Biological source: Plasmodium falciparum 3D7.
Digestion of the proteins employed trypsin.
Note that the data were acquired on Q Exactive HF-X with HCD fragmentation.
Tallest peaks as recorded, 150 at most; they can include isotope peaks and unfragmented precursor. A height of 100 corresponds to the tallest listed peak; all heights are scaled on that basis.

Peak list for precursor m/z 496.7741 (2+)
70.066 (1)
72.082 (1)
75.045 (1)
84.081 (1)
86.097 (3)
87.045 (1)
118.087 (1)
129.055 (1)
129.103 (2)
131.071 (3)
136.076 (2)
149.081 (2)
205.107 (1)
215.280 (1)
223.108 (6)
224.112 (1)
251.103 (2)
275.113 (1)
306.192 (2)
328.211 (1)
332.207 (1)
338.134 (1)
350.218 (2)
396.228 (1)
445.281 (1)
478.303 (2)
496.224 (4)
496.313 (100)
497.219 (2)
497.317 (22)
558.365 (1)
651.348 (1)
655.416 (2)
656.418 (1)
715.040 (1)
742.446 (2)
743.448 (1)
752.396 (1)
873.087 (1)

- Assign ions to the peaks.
  445.281 [y4] | 558.365 [y5 +L] | 655.416 [y6 +P] | 328.211 [y6^2] | 742.446 [y7 +S] | 251.103 [b2 +SY] | 338.134 [b3 +S] | 129.103 [y1-18] | 223.108 [a2] | 396.228 [PLGQ internal] | 70.066 [Imm-P] | 84.081 [Imm-K-17] | 86.097 [Imm-L/I] | 136.076 [Imm-Y] | 224.112 [a2 13C] | 656.418 [y6 13C] | 743.448 [y7 13C]

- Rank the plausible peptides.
  1) SYSPLGQIK - 99%

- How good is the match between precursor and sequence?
  The deviation from the calculated m/z of 496.7742 is -0.2 ppm.

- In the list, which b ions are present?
  b2 and b3.